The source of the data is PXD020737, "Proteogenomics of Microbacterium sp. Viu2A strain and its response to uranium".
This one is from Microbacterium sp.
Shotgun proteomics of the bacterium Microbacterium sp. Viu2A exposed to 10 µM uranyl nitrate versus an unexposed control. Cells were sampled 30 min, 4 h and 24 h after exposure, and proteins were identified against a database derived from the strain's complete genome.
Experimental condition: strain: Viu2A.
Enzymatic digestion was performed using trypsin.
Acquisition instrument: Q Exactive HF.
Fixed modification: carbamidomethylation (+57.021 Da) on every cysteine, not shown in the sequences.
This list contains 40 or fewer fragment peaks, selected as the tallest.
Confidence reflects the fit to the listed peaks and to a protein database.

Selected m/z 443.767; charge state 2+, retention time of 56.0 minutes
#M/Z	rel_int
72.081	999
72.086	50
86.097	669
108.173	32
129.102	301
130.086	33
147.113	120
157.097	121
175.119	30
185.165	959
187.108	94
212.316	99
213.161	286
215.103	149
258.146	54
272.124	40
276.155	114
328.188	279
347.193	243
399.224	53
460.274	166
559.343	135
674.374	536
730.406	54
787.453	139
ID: VLDVLAEK, 0.99
Modified residues: none
Elemental formula: C40H71N9O13
Backbone bonds with an ion: 7 of 7
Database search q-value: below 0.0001
Precursor neutral mass: 885.519 Da
Fragment ions:
mz,ion
72.081,V immonium
185.165,a2
86.097,L/I immonium
674.374,y6
129.102,y1-H2O
213.161,b2
328.188,b3
347.193,y3
460.274,y4
215.103,internal DV
787.453,y7
559.343,y5
147.113,y1
276.155,y2
187.108,internal DV-CO
258.146,y2-H2O
399.224,internal DVLA
130.086,y1-NH3